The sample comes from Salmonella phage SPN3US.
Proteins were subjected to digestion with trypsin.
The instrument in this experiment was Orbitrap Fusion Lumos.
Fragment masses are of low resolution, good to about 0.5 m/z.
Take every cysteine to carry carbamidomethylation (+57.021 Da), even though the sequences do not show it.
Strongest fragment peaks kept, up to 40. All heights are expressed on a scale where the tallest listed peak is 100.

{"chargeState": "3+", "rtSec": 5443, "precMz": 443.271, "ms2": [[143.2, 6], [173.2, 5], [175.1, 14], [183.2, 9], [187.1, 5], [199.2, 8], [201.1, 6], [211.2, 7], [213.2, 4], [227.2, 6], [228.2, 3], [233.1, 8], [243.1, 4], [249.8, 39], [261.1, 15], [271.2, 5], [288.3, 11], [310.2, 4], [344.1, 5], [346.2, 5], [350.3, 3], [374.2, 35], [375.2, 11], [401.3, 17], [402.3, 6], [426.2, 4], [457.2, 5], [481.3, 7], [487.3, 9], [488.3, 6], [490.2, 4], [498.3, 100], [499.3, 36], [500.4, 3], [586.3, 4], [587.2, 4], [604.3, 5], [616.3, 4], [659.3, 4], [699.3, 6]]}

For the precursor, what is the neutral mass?
1326.791 Da, where the mass equals 3 times (m/z − 1.00728).

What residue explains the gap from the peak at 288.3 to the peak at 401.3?
Observed difference: 113.0. Matching residue: leucine or isoleucine (L/I). Residue mass: 113.1.

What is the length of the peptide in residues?
Its length is 11 residues.

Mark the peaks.
- 175.1: y1
- 288.3: y2
- 401.3: y3
- 201.1: y3^2
- 498.3: y4
- 249.8: y4^2
- 261.1: b2
- 374.2: b3
- 487.3: b4
- 616.3: b5
- 271.2: y2-NH3
- 481.3: y4-NH3
- 243.1: b2-H2O
- 699.3: b6-H2O
- 233.1: a2
- 346.2: a3
- 375.2: b3 M+1
- 402.3: y3 M+1
- 499.3: y4 M+1

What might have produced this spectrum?
1. M[Oxidation]LIIETLPLLR | 99%